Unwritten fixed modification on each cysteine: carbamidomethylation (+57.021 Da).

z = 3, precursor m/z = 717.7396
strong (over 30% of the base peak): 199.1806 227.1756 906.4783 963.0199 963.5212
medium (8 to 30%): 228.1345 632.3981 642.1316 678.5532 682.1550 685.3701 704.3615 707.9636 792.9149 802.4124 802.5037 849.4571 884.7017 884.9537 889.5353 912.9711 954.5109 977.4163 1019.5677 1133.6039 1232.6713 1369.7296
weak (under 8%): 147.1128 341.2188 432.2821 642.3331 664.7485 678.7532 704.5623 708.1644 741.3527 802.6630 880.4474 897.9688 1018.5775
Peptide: LLLNLSQHVDESGLSLTLAK (confidence 0.99)
Chemical formula: C95H163N25O31
Calculated mass: 2150.1947 Da
Error: +1.1 ppm
Intensity explained: 73%
Cleavages seen: 14 of 19
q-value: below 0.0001
Protein: HAUS augmin-like complex subunit 4 (HAUS4, Q9H6D7)
Species: Homo sapiens
Observed mass: 2150.197 Da
Order taken from the database: S6-Q7, G13-L14, S15-L16, T17-A19
Peak assignments:
963.5212	y18++ isotope
963.0199	y18++
199.1806	a2+
906.4783	y17++
227.1756	b2+
1133.6039	y11+
792.9149	y15++
849.4571	y16++
1232.6713	y12+
1019.5677	y19++
954.5109	y18-NH3++
632.3981	y6+
1369.7296	y13+
685.3701	y13++
889.5353	y9+
802.5037	y8+
228.1345	internal LN
1018.5775	y10+
897.9688	y17-NH3++
341.2188	internal LLN
432.2821	y4+
147.1128	y1+

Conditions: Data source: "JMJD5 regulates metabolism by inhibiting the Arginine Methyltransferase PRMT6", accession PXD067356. The study's record names Homo sapiens and Mus musculus. The study asks how the dioxygenase JMJD5 acts on its targets and identifies arginine hydroxylation of ISY1, which then inhibits PRMT6. These runs analyse ISY1 in the presence of wild-type or catalytically dead JMJD5, in triplicate, presumably to detect the JMJD5-dependent hydroxylation. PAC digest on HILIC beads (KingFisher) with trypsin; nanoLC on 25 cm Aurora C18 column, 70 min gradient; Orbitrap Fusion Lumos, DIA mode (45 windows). Experimental condition: genotype: JMJD5 catalytically dead mutant. Enzyme: trypsin. The spectra come from Orbitrap Fusion Lumos, and fragmentation was by HCD.